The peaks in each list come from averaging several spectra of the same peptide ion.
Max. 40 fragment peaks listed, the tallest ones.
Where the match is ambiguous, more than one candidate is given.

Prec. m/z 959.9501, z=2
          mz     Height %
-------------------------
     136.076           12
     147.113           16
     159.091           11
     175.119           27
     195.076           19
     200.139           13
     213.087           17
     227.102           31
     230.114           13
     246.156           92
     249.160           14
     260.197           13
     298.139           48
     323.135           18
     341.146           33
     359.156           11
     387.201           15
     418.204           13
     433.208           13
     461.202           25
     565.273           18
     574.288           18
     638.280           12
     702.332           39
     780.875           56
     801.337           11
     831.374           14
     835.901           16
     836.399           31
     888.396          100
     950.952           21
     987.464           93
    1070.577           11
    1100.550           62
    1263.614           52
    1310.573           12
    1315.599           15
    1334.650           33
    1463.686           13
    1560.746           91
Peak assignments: 888.396: y8 | 987.464: y9 | 246.156: y2 | 1560.746: y14 | 1100.550: y10 | 780.875: y14(2+) | 1263.614: y11 | 298.139: internal-PEA | 702.332: y6 | 1334.650: y12 | 341.146: b3-18 | 227.102: internal-PE | 836.399: y15-17(2+) | 175.119: y1 | 461.202: internal-PEAY | 950.952: precursor-18(2+) | 565.273: y5 | 574.288: internal-PEAYI | 213.087: b2-18 | 835.901: y15-18(2+) | 831.374: y7 | 230.114: internal-TQ | 418.204: y4 | 1463.686: y13 | 638.280: b6-18 | 136.076: imm Y | 359.156: b3 | 801.337: b7-18
Candidate: ETQPEAYIVGEHFGDAR, probability 0.99
PTMs: none
Molecular formula: C84H123N23O29
Calculated mass: 1917.8857 Da
Share of listed intensity explained: 85%
Cleavages seen: 13 of 16

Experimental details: The specimen is from Escherichia coli. Fragmentation mode: HCD.